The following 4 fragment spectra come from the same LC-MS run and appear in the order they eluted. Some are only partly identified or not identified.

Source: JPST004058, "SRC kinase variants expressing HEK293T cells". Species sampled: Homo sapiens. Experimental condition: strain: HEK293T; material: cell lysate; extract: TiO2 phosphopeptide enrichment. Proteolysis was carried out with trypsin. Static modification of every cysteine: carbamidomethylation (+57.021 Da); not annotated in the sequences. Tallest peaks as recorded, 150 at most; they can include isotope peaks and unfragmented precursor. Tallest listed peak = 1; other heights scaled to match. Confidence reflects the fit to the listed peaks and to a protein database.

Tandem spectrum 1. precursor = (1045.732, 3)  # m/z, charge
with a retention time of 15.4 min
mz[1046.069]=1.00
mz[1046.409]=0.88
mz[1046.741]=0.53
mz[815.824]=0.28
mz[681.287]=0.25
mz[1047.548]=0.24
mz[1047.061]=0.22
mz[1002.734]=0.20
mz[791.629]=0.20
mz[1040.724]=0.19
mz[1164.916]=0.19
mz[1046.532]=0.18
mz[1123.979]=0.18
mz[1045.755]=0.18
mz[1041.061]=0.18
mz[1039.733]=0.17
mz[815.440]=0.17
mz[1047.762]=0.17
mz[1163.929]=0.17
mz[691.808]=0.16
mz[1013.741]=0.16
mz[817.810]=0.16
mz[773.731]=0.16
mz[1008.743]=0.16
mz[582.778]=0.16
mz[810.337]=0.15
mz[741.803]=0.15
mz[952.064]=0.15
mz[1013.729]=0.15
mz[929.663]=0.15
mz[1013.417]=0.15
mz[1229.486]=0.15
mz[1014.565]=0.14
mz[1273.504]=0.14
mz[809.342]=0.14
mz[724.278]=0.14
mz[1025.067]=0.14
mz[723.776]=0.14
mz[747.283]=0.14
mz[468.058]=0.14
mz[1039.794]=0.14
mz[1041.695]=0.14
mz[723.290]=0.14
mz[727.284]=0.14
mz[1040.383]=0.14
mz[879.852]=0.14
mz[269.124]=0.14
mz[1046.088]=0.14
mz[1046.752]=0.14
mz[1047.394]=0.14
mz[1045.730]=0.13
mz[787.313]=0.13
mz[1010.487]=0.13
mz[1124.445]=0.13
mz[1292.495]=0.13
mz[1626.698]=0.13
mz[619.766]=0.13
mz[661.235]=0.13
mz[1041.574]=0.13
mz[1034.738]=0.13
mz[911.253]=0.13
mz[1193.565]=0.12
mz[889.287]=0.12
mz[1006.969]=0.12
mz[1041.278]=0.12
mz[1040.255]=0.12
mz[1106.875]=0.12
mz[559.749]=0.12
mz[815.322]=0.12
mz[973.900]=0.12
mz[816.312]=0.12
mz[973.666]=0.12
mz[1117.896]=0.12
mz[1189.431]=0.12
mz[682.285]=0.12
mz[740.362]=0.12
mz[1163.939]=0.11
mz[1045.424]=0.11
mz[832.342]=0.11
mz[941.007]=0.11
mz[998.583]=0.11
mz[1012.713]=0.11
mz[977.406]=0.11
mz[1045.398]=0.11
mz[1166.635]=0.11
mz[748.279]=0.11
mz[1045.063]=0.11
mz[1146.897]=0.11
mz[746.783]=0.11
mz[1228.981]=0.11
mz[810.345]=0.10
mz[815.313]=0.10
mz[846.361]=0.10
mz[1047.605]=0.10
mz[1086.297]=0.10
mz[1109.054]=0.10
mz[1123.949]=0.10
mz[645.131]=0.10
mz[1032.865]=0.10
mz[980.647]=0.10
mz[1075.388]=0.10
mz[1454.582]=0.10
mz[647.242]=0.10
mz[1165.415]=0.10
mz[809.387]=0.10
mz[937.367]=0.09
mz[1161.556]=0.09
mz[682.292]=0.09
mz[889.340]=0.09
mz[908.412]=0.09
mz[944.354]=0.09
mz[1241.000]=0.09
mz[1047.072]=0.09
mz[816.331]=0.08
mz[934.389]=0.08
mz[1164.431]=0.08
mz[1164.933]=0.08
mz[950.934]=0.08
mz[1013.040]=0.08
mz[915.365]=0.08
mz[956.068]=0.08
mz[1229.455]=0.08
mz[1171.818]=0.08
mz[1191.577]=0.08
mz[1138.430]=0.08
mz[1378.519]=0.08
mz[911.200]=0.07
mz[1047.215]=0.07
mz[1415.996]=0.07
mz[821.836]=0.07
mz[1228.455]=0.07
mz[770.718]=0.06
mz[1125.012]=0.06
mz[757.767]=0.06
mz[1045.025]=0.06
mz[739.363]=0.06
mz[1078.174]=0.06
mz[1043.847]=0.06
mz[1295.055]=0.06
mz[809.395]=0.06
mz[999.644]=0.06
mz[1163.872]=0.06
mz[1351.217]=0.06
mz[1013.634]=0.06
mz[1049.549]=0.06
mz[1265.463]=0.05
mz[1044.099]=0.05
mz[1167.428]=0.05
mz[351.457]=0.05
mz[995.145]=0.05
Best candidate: QSSYSQQPY(+79.97)NNQGQQQNMESSGS(+79.97)QGGR
How sure: 0.45
Next best: QSSYSQQPY(+79.97)NNQGQQQNMESS(+79.97)GSQGGR - 0.25; QSSYSQQPY(+79.97)NNQGQQQNMES(+79.97)SGSQGGR - 0.10; something else - 0.20
Annotated peaks for the first candidate: 815.313 y8, 944.354 y9, 1075.388 y10, 1189.431 y11, 723.290 y13++, 787.313 y14++, 815.824 y15++, 879.852 y16++, 1163.929 y20++, 681.287 b6, 809.342 b7, 846.361 y9-H3PO4, 977.406 y10-H3PO4, 1106.875 y19-NH3++, 1039.733 precursor-H2O+++, 682.285 b6 M+1, 682.292 b6 M+1, 816.331 y15++ M+1, 1164.431 y20++ M+1, 1164.933 y20++ M+2

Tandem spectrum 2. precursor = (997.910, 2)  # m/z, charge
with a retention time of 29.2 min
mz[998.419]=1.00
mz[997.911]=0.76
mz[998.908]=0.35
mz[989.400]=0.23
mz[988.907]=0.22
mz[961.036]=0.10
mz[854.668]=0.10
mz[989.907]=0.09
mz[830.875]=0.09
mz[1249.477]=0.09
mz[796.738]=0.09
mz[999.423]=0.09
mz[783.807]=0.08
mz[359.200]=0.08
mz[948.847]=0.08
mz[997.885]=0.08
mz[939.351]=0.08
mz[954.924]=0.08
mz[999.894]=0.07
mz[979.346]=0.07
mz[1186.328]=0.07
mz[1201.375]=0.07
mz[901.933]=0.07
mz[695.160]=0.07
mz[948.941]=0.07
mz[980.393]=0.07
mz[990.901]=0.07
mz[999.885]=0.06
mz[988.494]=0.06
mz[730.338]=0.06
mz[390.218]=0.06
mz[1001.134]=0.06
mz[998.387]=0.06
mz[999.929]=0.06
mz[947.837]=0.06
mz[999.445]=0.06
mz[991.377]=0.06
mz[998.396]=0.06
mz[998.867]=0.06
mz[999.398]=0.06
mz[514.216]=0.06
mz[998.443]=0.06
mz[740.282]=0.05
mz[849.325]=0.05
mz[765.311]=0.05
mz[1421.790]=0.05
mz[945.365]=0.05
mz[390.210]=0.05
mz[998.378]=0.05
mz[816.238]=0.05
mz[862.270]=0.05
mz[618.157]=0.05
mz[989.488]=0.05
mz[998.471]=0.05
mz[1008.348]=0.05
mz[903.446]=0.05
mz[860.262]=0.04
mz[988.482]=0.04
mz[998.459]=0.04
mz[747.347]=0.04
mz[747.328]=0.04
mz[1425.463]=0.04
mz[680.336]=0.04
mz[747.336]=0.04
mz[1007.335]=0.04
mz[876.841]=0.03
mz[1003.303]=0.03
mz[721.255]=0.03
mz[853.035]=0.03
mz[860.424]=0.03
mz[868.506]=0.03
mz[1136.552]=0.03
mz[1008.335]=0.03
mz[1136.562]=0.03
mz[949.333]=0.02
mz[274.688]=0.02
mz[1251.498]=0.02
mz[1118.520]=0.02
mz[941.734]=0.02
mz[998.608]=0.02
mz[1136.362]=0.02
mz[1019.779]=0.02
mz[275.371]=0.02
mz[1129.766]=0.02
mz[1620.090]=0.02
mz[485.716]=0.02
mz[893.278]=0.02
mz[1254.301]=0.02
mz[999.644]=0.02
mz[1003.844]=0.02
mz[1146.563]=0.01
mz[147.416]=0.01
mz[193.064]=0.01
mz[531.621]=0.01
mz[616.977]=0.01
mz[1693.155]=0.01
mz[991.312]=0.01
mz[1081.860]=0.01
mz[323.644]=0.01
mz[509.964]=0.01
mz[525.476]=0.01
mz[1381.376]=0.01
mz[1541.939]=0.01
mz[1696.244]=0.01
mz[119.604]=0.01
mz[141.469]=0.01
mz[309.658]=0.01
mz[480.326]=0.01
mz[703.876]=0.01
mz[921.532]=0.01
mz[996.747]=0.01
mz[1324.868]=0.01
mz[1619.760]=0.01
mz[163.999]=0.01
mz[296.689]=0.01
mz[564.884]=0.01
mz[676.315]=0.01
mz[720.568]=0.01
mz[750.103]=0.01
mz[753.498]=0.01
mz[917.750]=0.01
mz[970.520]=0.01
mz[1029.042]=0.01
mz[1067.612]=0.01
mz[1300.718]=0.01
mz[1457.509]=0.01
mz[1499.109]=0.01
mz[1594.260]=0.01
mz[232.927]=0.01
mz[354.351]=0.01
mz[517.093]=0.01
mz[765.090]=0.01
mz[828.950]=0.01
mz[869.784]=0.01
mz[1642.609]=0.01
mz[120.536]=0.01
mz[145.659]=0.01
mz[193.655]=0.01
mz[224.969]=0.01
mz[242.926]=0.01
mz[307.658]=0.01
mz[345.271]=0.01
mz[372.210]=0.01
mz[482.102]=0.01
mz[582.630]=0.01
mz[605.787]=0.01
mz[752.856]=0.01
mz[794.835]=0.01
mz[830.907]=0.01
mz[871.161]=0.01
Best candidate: IEDDGSY(+79.97)FQINQDGGTR
How sure: 0.90
Elemental formula: C80H120N23O35P | Protein's organism: Homo sapiens
Annotated peaks: 390.210 y4, 747.336 y7, 860.424 y8, 988.482 y9, 876.841 y15++, 860.262 b7, 1007.335 b8, 1118.520 y10-NH3, 979.346 a8, 988.907 precursor-H2O++, 997.911 precursor++, 989.400 precursor-H2O++ M+1, 989.907 precursor-H2O++ M+2, 1008.335 b8 M+1

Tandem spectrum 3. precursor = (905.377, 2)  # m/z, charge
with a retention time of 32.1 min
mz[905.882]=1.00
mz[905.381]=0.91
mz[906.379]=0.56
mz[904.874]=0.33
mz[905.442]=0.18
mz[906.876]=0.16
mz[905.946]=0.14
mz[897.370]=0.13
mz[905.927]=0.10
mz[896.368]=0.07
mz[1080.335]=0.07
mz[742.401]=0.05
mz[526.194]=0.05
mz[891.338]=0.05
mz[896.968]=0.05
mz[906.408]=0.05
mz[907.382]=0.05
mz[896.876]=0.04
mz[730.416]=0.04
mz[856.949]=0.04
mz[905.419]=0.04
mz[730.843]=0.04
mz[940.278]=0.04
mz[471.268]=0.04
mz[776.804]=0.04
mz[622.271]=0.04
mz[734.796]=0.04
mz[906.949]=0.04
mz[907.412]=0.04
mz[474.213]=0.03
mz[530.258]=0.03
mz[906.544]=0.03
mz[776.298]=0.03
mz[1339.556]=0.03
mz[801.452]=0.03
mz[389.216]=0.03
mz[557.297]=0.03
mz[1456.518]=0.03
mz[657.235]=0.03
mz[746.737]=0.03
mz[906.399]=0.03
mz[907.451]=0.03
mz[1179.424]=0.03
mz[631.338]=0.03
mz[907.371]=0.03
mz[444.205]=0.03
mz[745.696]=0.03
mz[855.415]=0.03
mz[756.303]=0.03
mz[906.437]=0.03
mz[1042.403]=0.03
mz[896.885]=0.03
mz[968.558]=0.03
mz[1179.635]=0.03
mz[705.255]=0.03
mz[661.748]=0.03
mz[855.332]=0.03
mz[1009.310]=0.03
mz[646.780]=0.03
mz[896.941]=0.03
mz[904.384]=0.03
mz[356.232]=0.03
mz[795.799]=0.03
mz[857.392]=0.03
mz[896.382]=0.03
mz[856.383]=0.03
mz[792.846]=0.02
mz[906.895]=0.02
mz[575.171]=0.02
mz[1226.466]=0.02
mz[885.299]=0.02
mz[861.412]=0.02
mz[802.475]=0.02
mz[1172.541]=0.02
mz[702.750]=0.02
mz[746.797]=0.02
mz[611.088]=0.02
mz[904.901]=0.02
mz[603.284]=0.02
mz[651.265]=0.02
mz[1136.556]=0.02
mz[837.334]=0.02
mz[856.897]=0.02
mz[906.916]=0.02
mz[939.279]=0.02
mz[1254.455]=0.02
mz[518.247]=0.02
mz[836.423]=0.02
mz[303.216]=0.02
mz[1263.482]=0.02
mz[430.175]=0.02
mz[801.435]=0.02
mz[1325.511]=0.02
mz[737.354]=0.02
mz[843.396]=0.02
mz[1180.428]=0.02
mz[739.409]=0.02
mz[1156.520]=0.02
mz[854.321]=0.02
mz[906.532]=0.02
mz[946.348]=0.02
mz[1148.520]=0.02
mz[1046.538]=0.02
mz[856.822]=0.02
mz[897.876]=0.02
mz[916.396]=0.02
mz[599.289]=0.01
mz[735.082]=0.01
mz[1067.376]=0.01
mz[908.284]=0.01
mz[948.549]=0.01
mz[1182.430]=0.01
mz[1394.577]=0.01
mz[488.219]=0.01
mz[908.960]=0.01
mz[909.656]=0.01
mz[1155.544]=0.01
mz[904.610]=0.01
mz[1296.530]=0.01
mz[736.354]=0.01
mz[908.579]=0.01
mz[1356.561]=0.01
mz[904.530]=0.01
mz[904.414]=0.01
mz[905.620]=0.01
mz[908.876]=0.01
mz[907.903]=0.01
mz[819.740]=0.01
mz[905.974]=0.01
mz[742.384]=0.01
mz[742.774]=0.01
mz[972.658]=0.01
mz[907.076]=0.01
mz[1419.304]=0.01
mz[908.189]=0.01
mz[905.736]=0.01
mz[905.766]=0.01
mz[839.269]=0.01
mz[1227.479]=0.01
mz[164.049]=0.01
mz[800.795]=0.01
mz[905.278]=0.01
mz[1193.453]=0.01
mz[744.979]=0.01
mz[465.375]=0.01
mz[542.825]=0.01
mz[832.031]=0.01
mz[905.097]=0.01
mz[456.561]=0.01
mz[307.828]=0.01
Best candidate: MCIPPS(+79.97)Y(+79.97)ADLGKAAR
How sure: 0.60
Next best: something else - 0.40
Annotated peaks: 730.416 y7, 801.452 y8, 1009.310 b7, 1080.335 b8, 1193.453 y10-H2O, 856.383 precursor-H3PO4++, 896.368 precursor-H2O++, 905.381 precursor++, 896.876 precursor-H2O++ M+1

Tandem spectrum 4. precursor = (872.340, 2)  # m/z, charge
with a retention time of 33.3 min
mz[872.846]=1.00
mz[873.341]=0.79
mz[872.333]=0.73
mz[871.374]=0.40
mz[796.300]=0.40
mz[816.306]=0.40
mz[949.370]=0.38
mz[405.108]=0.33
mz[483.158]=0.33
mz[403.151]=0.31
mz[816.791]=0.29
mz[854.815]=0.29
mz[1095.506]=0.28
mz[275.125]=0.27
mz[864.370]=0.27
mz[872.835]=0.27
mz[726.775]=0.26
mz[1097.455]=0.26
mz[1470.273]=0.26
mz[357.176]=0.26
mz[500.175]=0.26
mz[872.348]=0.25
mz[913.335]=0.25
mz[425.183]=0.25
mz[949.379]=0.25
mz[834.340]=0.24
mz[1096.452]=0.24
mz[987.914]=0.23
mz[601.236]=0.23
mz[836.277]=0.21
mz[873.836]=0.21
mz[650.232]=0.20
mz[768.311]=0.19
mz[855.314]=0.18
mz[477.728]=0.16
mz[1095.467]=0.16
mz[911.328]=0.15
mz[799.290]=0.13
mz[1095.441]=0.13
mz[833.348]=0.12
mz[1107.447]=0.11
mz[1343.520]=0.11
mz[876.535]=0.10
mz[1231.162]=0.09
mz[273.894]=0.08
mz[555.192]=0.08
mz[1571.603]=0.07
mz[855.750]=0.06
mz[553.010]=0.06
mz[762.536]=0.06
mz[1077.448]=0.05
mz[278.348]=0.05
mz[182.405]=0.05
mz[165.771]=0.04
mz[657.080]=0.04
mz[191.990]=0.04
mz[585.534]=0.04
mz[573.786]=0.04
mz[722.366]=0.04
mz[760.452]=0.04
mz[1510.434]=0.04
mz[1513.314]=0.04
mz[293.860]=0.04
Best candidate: ICEDMFDSQEY(+79.97)VK
How sure: 0.85
Next best: something else - 0.15
Elemental formula: C71H107N16O29PS2 | Protein's organism: Homo sapiens
Annotated peaks: 833.348 y6, 1095.441 y8, 796.300 b6, 911.328 b7, 601.236 y4-NH3, 816.306 y6-NH3, 1077.448 y8-H2O, 726.775 y11-H2O++, 500.175 b4-H2O, 768.311 a6, 872.333 precursor++, 405.108 int(CED), 872.835 precursor++ M+1